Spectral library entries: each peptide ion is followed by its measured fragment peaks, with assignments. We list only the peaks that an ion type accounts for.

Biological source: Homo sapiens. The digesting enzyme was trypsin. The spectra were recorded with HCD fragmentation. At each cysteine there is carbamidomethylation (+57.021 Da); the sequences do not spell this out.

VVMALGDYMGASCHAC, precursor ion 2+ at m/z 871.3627
<peaks>
104.0532; 27 immonium M
110.0716; 39 immonium H
136.0759; 27 immonium Y
171.1127; 13 internal-LG
171.1498; 69 a(2)
175.0906; 17 internal-MA-CO
199.1446; 100 b(2)
203.0853; 40 internal-MA
209.1036; 15 internal-HA
242.1499; 16 internal-ALG
302.1527; 22 internal-VMA
316.1693; 28 internal-MAL
330.1856; 72 b(3)
373.2250; 22 a(4)
387.1449; 43 y(3)
401.2241; 42 b(4)
415.2369; 25 internal-VMAL
547.1794; 24 y(4)
634.2117; 36 y(5)
762.2697; 59 y(7)
893.3036; 36 y(8)
1056.3546; 36 y(9)
1171.3861; 14 y(10)
1228.4257; 77 y(11)
1341.5123; 24 y(12)
1412.5408; 12 y(13)
1543.5842; 12 y(14)
</peaks>
Est. probability: 99%